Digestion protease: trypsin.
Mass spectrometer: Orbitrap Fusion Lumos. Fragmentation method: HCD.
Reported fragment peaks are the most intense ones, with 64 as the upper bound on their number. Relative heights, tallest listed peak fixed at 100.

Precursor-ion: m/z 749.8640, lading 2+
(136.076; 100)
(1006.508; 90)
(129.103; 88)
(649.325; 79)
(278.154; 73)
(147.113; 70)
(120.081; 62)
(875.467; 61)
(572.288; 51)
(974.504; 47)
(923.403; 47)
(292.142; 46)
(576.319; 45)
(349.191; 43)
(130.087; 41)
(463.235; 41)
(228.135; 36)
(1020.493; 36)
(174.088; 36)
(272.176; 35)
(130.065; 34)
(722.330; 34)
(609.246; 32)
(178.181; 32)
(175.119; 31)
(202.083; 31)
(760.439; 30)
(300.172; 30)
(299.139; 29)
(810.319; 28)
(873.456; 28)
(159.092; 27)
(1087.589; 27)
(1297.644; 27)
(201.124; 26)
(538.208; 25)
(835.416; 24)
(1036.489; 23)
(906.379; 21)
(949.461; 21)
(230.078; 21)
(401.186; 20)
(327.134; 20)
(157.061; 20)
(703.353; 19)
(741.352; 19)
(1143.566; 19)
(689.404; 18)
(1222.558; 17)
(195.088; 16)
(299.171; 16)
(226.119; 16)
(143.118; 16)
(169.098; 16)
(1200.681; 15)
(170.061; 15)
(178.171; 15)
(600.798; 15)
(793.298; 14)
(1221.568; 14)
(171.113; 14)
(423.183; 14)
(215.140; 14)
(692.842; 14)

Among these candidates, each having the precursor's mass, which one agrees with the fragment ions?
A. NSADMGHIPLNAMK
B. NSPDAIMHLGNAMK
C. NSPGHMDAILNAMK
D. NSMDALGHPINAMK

Best fit: C
Counting the matched b and y ions gives 12 for A, 12 for B, 21 for C and 12 for D.

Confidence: confident
Peak annotations:
129.10	y1-H2O
130.09	y1-NH3
147.11	y1
174.09	a2
195.09	int(GH)
202.08	b2
228.14	int(LN)
278.15	y2
292.14	int(PGH)
299.14	b3
299.17	int(LNA)
349.19	y3
423.18	int(PGHM)
463.24	y4
538.21	int(PGHMD)
572.29	y10++
576.32	y5
600.80	y11++
609.25	int(PGHMDA)
649.33	y12++
689.40	y6
692.84	y13++
741.35	parent-NH3++
760.44	y7
793.30	b8-NH3
810.32	b8
875.47	y8
906.38	b9-NH3
923.40	b9
1006.51	y9
1036.49	b10
1143.57	y10
1221.57	b12
1297.64	y12